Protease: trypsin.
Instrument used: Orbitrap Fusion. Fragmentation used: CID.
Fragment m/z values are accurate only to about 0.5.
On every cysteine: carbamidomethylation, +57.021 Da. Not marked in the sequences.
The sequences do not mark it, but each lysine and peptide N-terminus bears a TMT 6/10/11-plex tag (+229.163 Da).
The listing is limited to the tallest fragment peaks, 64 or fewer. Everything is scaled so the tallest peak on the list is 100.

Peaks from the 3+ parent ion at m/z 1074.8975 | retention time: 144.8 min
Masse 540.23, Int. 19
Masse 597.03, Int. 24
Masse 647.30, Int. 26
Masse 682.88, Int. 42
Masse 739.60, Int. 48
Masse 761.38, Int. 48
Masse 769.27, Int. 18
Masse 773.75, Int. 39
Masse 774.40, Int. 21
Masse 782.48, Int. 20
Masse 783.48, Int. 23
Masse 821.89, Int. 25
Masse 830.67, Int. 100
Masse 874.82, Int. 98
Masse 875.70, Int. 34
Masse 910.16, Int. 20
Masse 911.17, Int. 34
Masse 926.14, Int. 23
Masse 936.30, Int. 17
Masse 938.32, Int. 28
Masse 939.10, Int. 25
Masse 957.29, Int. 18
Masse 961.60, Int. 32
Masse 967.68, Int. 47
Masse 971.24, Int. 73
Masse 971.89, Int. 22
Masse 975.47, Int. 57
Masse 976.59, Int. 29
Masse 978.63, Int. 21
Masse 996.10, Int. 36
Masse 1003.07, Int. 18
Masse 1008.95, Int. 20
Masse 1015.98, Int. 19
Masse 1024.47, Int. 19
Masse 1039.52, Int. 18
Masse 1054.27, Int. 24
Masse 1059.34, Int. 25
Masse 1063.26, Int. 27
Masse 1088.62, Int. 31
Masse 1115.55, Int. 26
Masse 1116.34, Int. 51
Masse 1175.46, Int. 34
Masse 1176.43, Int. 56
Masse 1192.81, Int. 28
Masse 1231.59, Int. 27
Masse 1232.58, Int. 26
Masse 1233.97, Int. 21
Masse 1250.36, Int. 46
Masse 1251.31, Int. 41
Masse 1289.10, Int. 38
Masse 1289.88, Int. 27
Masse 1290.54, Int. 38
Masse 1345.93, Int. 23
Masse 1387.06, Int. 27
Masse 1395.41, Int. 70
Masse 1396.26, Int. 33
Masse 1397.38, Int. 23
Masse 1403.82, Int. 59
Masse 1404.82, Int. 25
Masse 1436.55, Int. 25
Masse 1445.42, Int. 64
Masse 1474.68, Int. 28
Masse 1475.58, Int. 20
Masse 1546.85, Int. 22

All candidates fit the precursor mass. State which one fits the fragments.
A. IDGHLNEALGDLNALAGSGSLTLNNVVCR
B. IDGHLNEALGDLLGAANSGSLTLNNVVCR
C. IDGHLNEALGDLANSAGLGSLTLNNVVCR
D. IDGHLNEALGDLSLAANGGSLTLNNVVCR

Choice D, IDGHLNEALGDLSLAANGGSLTLNNVVCR. Matched b and y ion counts: 20 for A, 20 for B, 23 for C and 27 for D.

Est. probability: 99%
Peak annotations: [(540.23, "b8++"), (597.03, "b9++"), (647.30, "y5"), (682.88, "b11++"), (739.60, "b12++"), (761.38, "y6"), (773.75, "y15++"), (874.82, "b15++ or y7"), (967.68, "b17++"), (975.47, "y8"), (976.59, "y8 iso1"), (978.63, "y19-H2O++"), (996.10, "b18++"), (1024.47, "b19++"), (1088.62, "y9"), (1175.46, "y10 or b22++"), (1192.81, "b9"), (1231.59, "b23++ or b10-H2O"), (1289.10, "b24++"), (1345.93, "b25++ or y26-H2O++"), (1395.41, "b26++"), (1403.82, "y13"), (1404.82, "y13 iso1"), (1474.68, "y14"), (1475.58, "y14 iso1"), (1546.85, "b13-H2O")]